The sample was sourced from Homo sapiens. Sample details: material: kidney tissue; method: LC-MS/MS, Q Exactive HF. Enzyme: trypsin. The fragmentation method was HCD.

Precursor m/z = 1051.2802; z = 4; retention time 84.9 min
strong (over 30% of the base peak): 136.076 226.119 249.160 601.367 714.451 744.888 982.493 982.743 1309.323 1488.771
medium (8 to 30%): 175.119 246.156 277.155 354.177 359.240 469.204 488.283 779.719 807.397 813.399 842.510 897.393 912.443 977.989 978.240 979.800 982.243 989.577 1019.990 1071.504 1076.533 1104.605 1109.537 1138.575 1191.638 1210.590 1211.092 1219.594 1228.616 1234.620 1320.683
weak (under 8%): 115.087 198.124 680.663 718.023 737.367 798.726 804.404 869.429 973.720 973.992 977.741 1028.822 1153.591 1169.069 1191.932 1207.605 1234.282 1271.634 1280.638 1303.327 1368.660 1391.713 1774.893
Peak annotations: 249.160 a2, 982.743 y34++++ 13C2, 982.493 y34++++ 13C, 136.076 Imm-Y, 226.119 internal PQ, 1309.323 y34+++, 1488.771 y13, 601.367 y5, 744.888 y13++, 714.451 y6, 1191.638 y10, 488.283 y4, 989.577 y8, 277.155 b2, 982.243 y34++++, 842.510 y7, 1234.620 y32+++ 13C, 1320.683 y11, 469.204 internal PQQD, 1104.605 y9, 354.177 internal PQQ, 912.443 b8-NH3, 813.399 b14-NH3++, 359.240 y3, 246.156 y2, 1138.575 y20++, 175.119 y1, 1391.713 y12, 198.124 internal PQ-CO, 1774.893 y16, 1234.282 y32+++, 1271.634 y22-H2O++, 1280.638 y22++
Peptide: YIPQQDALEDKIVEFHHNHIGQTPAESDFQLLEIAR
Match confidence: very strong, 99%
Modifications: none
Precursor mass error: +1.1 ppm
Explained intensity: 73%
Bonds covered: 18 of 35
Protein: FERM, ARHGEF and pleckstrin domain-containing protein 1 (FARP1, Q9Y4F1)
Residues: 185-220
Protein's organism: Homo sapiens
Order taken from the database: Y1-I2, P3-Q4, Q5-E14, F15-H16, H17-I20, G21-T23